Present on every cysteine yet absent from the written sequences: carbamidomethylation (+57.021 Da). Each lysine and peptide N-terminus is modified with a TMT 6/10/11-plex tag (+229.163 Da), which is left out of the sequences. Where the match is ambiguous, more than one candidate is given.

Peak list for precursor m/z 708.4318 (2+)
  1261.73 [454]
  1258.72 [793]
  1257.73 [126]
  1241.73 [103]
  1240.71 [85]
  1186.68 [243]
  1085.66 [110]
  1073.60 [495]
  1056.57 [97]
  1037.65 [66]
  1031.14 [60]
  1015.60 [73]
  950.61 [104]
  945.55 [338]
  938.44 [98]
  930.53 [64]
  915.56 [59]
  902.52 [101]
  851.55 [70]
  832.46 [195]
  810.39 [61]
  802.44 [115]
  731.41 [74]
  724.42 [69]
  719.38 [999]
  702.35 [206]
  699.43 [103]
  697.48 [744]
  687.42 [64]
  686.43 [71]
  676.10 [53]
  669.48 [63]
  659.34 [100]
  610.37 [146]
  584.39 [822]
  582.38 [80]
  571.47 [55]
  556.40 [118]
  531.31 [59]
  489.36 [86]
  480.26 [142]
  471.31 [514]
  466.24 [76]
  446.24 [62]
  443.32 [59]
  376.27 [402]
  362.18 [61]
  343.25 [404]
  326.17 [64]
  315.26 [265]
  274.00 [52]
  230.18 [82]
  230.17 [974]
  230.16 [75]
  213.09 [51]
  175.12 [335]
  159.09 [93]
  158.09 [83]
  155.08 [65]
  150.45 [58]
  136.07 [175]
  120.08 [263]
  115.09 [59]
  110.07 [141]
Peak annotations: y1 +R 175.12 | y4 +SGF 466.24 | y7 +PGV 719.38 | y8 +I 832.46 | y9 +L 945.55 | y10 +Q 1073.60 | b1 +L 343.25 | b2 +Q 471.31 | b3 +L 584.39 | b4 +I 697.48 | b6 +PG 851.55 | b7 +V 950.61 | b8 +S 1037.65 | y1-NH3 158.09 | y3-NH3 362.18 | y7-NH3 702.35 | y10-NH3 1056.57 | a1 315.26 | a2 443.32 | a3 556.40 | a4 669.48 | int PG 155.08 | immonium F 120.08 | whole tag 230.17
Suggested sequence: LQLIPGVSGFR
Probability: 0.99
Also possible: nothing close
PTMs: only the fixed ones
Monoisotopic mass: 1414.8499 Da
Matched intensity: 60%
Bond coverage: 8 of 10
From protein: Kynureninase (KYNU, A0ABI7Z8V6)
Species: Felis catus
Measured neutral mass: 1414.849 Da

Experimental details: The biological material was derived from Felis catus. Digested with trypsin. The spectra were recorded on Orbitrap Fusion Lumos.